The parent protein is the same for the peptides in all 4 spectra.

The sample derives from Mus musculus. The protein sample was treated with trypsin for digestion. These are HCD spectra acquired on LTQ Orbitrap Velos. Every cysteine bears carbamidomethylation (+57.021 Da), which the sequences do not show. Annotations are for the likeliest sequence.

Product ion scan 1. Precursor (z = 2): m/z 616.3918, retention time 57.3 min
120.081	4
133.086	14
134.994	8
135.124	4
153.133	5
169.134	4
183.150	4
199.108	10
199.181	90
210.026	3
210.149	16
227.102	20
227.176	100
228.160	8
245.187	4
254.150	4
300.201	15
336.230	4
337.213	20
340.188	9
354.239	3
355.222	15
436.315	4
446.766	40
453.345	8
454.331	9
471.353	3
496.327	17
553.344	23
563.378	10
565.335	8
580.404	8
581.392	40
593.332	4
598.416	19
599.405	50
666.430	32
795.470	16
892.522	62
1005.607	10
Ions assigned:
153.13  y(1) +K(+6.02)
300.20  y(2) +F
496.33  y(4) +PV
553.34  y(5) +G
666.43  y(6) +L
795.47  y(7) +E
892.52  y(8) +P
446.77  y(8)++
1005.61  y(9) +L
227.18  b(2) +LI
135.12  y(1)-H2O
199.18  a(2)
199.11  internal PE-CO
227.10  internal PE
254.15  internal GPV
340.19  internal LPE
593.33  internal PELGPV
120.08  immonium F
Peptide call: LILPELGPVFK(+6.02) 99%

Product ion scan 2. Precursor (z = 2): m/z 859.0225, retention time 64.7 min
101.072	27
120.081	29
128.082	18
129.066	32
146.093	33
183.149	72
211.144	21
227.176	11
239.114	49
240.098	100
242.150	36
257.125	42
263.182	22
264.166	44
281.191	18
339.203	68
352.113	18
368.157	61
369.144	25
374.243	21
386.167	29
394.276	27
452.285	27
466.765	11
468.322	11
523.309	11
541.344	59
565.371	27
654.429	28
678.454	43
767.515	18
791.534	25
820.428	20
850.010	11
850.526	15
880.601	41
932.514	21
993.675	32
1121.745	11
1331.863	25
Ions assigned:
281.19  y(2) +QK(+6.02)
394.28  y(3) +L
541.34  y(4) +F
654.43  y(5) +I
767.52  y(6) +L
880.60  y(7) +L
993.68  y(8) +I
1121.75  y(9) +Q
257.13  b(2) +QQ
386.17  b(3) +E
263.18  y(2)-H2O
264.17  y(2)-NH3
239.11  b(2)-H2O
240.10  b(2)-NH3
368.16  b(3)-H2O
369.14  b(3)-NH3
820.43  b(7)-NH3
932.51  b(8)-H2O
101.07  a(1)
850.01  parent-H2O++
183.15  internal PI-CO
211.14  internal PI
227.18  internal IL
242.15  internal IQ
339.20  internal PIQ
374.24  internal LIF
452.29  internal PIQI
468.32  internal IQIL
565.37  internal PIQIL
678.45  internal PIQILL
120.08  immonium F
Peptide call: QQEPIQILLIFLQK(+6.02) 99%

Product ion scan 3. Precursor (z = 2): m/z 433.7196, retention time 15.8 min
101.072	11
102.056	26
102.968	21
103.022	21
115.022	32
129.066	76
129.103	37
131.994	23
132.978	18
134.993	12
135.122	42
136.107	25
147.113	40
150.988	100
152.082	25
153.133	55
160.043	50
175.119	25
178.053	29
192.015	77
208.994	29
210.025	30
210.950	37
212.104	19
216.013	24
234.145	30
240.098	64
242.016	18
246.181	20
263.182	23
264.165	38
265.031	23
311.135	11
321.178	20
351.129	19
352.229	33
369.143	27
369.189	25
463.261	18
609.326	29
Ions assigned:
153.13  y(1) +K(+6.02)
352.23  y(3) +AQ
609.33  y(5) +EQ
135.12  y(1)-H2O
136.11  y(1)-NH3
263.18  y(2)-H2O
264.17  y(2)-NH3
463.26  y(4)-NH3
240.10  b(2)-H2O
369.14  b(3)-H2O
102.06  a(1)
101.07  immonium Q
Peptide call: EQEQAQK(+6.02) 98%

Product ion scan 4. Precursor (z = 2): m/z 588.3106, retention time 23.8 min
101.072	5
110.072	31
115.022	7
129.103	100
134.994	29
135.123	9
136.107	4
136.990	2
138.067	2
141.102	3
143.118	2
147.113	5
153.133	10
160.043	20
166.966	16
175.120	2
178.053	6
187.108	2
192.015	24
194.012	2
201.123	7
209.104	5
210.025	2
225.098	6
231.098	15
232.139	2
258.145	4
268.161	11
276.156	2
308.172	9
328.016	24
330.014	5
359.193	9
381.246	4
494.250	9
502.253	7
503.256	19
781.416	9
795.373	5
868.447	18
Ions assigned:
153.13  y(1) +K(+6.02)
268.16  y(2) +D
381.25  y(3) +I
781.42  y(7)
868.45  y(8) +S
503.26  y(9)++ +H
308.17  b(3) +VAH
795.37  b(8)
135.12  y(1)-H2O
136.11  y(1)-NH3
494.25  y(9)-H2O++
143.12  a(2)
101.07  immonium Q
110.07  immonium H
Peptide call: VAHSGSQQIDK(+6.02) 99%

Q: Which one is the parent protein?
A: SCY1-like protein 2 (Scyl2, Q8CFE4).

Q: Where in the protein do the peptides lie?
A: LILPELGPVFK (408-418), QQEPIQILLIFLQK (419-432), VAHSGSQQIDK (637-647), EQEQAQK (689-695).

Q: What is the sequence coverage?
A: Covered residues: 43/930 (5%).